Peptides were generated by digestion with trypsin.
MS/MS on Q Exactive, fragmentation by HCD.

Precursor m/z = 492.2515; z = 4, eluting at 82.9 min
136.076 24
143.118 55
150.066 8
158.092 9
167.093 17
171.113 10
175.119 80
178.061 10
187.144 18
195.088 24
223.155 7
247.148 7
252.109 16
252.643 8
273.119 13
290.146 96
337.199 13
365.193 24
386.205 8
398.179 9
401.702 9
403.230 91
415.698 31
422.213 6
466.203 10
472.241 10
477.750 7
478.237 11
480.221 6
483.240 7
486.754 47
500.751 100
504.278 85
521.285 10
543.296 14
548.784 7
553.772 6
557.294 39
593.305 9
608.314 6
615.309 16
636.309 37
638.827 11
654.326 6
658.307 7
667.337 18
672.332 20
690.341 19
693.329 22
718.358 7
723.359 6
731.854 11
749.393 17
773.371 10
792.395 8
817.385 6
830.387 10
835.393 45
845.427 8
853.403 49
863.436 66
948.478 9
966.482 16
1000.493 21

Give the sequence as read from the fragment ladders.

At charge 4+, a precursor m/z of 492.2515 gives a neutral mass of 1964.977 Da.

The y ladder begins at 19.018 (water plus a proton) and is read from the C-terminus:
y1 175.119: +156.101 = R
y2 290.146: +115.027 = D
y3 403.230: +113.084 = L/I
y4 504.278: +101.048 = T
y? 690.341: +186.063 = a gap (could be W, or A + D, or E + G, in either order)
y? 853.403: +163.062 = Y
y? 966.482: +113.079 = L/I
Spacing between the final y ion and MH+: 999.50 = an unassigned stretch

b series read N-terminus first; origin at a proton (1.007):
b2 171.113: +170.106 = a gap (could be A + V, or G + L/I, in either order)
b4 365.193: +194.080 = a gap (could be G + H, in either order)
b5 422.213: +57.020 = G
b6 521.285: +99.072 = V
b7 636.309: +115.024 = D
b8 749.393: +113.084 = L/I
b9 863.436: +114.043 = N
b10 1000.493: +137.057 = H

What the steps support is [170.106][194.080]GVDLNHLY[186.063]TLDR; they leave the rest open. Each L may be isoleucine.

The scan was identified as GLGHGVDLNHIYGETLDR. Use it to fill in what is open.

170.106: GL, 170.106 by calculation
194.080: GH, 194.080 by calculation
186.063: GE, 186.064 by calculation
Peptide mass: 1964.970 Da (calculated).

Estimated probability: 0.99
Marked peaks:
b10++	500.751
y2+	290.146
y3+	403.230
y4+	504.278
y1+	175.119
b9+	863.436
a2+	143.118
y7+	853.403
y7-H2O+	835.393
b11++	557.294
b7+	636.309
immonium Y	136.076
b4+	365.193
int(GH)	195.088
b10+	1000.493
y6-H2O+	672.332
y6+	690.341
b13++	667.337
b8+	749.393
int(GH-CO)	167.093
y8+	966.482
int(NH)	252.109
y5-H2O+	615.309
a4+	337.199
y2-NH3+	273.119
b12++	638.827
b14++	731.854
b2+	171.113
b6+	521.285
b15-H2O++	773.371
y1-NH3+	158.092
y8-H2O+	948.478
y3-NH3+	386.205
y4++	252.643
b9-H2O+	845.427
y14-H2O++	792.395
b11-NH3++	548.784
b5+	422.213
y12++	723.359
int(DLNH)	480.221
a7+	608.314